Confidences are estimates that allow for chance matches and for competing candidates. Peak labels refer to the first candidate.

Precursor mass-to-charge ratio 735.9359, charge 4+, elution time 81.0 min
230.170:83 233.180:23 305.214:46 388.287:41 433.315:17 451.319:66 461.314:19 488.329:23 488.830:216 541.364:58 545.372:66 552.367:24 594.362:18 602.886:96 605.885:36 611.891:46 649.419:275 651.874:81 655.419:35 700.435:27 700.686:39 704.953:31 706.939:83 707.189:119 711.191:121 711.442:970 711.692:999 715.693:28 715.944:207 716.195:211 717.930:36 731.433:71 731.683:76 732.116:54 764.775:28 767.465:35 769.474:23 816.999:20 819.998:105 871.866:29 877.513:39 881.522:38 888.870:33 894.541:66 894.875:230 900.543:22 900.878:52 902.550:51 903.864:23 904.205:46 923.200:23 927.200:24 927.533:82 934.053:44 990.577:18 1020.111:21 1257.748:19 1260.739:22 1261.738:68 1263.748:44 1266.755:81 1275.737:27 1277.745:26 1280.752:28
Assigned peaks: y1 +K(tmtpro) (451.32), y2 +T (552.37), y3 +P (649.42), y4²⁺ +K(tmtpro) (541.36), y5²⁺ +E (605.89), y6²⁺ +V (655.42), y7²⁺ +V (704.95), y8²⁺ +E (769.47), y9²⁺ +T (820.00), y10²⁺ +D (877.51), y11²⁺ +L (934.05), b1 +(tmtpro)-R (461.31), b4²⁺ +K(tmtpro)T(ph)L (594.36), b5²⁺ +D (651.87), b11³⁺ (764.78), b3-H3PO4²⁺ (488.83), b4-H3PO4²⁺ (545.37), b5-H3PO4²⁺ (602.89), b7-H3PO4²⁺ (717.93), b8-H3PO4²⁺ (767.47), b9-H3PO4²⁺ (817.00), b10-H3PO4²⁺ (881.52), precursor-H3PO4⁴⁺ (711.44), precursor-H2O⁴⁺ (731.43), precursor-NH3⁴⁺ (731.68), whole tag (305.21), precursor-H3PO4⁴⁺ 13C (711.69)
Leading candidate: (tmtpro)-RK(tmtpro)T(ph)LDTEVVEK(tmtpro)PTK(tmtpro) 0.99
Modifications: a TMTpro tag on the N-terminus, a TMTpro tag on K2, phosphorylation on T3, a TMTpro tag on K11 and a TMTpro tag on K14
Calculated mass: 2939.7203 Da
Mass error: -2.0 ppm
Backbone bonds with an ion: 12 of 13
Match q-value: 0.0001
Measured neutral mass: 2939.714 Da

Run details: Sample details: fraction: 1. Enzyme used for proteolysis: trypsin. Which fragmentation method? HCD.